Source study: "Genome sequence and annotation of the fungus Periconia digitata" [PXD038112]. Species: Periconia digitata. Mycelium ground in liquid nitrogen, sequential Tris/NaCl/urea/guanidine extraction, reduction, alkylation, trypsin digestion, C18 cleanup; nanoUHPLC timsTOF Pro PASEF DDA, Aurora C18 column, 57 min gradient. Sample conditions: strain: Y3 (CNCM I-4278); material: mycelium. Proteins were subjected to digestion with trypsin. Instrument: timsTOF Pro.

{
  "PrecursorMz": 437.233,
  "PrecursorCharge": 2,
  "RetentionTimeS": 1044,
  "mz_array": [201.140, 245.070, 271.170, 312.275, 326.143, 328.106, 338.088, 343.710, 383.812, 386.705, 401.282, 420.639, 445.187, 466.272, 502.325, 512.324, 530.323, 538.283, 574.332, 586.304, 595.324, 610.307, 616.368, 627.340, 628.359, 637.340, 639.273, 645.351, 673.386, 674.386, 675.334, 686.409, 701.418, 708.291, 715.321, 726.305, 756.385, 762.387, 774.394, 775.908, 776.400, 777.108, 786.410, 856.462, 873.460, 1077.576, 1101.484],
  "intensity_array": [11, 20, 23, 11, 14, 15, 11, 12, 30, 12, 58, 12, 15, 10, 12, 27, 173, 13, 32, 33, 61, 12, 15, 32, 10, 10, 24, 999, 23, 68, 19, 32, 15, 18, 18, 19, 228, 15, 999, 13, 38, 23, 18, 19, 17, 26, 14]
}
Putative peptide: VEDELLR - confident, 99%
Modified residues: none | Elemental formula: C37H64N10O14 | Calculated mass: 872.4603 Da | Matched intensity: 76% | Cleavages seen: 4 of 6 | Neutral mass: 872.451 Da | Order taken from the database: L5-R7
Fragment ions:
401.282	y3 +LLR
530.323	y4 +E
645.351	y5 +D
774.394	y6 +E
512.324	y4-H2O
627.340	y5-H2O
756.385	y6-H2O